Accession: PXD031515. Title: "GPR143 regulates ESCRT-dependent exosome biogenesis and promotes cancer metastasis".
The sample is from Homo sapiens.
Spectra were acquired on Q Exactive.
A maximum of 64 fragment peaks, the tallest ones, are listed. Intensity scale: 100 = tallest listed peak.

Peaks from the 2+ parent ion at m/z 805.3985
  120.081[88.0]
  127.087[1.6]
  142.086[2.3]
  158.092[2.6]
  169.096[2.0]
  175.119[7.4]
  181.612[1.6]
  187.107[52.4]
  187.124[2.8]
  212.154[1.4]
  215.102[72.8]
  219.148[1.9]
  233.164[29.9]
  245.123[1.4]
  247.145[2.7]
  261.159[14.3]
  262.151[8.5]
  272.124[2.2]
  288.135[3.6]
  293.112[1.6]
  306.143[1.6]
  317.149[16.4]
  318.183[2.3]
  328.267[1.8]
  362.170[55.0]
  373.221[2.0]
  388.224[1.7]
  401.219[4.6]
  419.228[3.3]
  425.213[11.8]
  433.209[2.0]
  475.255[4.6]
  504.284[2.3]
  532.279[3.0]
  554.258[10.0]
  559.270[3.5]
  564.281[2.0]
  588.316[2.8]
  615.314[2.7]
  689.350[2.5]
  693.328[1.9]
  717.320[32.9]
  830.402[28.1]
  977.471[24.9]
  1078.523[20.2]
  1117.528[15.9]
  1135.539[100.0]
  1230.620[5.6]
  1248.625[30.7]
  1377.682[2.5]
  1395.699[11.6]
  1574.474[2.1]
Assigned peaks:
175.12  y1 +R
433.21  y3 +EE
1078.52  y8
1135.54  y9 +G
1248.63  y10 +L
1395.70  y11 +M[+15.9949]
215.10  b2 +DV
158.09  y1-NH3
1117.53  y9-H2O
559.27  y9-H2O++
1230.62  y10-H2O
1377.68  y11-H2O
689.35  y11-H2O++
615.31  b6-CH4SO
187.11  a2
233.16  internal FI-CO
261.16  internal FI
318.18  internal LGF
120.08  imm F
Peptide: DVM[+15.9949]LGFIKQEEER - very strong, 99%
PTMs: oxidation on M3; Elemental formula: C69H112N18O24S; Monoisotopic mass: 1608.7818 Da